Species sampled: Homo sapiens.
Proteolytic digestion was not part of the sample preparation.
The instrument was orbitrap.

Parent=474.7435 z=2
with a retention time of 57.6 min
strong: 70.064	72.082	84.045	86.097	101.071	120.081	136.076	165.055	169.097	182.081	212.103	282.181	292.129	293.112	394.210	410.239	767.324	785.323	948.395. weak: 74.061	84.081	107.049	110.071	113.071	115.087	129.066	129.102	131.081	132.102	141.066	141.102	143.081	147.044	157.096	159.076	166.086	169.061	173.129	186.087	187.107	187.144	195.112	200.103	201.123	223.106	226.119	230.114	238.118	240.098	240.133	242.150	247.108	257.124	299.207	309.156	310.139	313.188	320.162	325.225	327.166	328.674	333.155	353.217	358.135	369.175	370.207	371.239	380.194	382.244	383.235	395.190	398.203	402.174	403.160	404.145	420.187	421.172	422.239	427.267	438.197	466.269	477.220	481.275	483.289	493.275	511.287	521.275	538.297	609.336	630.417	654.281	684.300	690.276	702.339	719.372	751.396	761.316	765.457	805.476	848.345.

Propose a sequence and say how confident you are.
ASAPALQQY (confident, 99%)

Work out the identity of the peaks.
70.064 is immonium P; 84.045 is immonium Q-NH3; 86.097 is immonium L/I; 101.071 is immonium Q; 131.081 is a2; 136.076 is immonium Y; 141.066 is b2-H2O; 159.076 is b2; 182.081 is y1; 212.103 is b3-H2O; 230.114 is b3; 240.133 is internal-APA; 282.181 is internal-PAL; 292.129 is y2-H2O; 293.112 is y2-NH3; 309.156 is b4-H2O; 310.139 is y2; 313.188 is internal-ALQ; 327.166 is b4; 353.217 is internal-APAL; 370.207 is a5; 380.194 is b5-H2O; 398.203 is b5; 410.239 is internal-PALQ; 420.187 is y3-H2O; 421.172 is y3-NH3; 438.197 is y3; 483.289 is a6; 493.275 is b6-H2O; 511.287 is b6; 538.297 is internal-PALQQ; 702.339 is y6-NH3; 719.372 is y6

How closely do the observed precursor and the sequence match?
Calculated m/z 474.7429 implies an error of +1.3 ppm.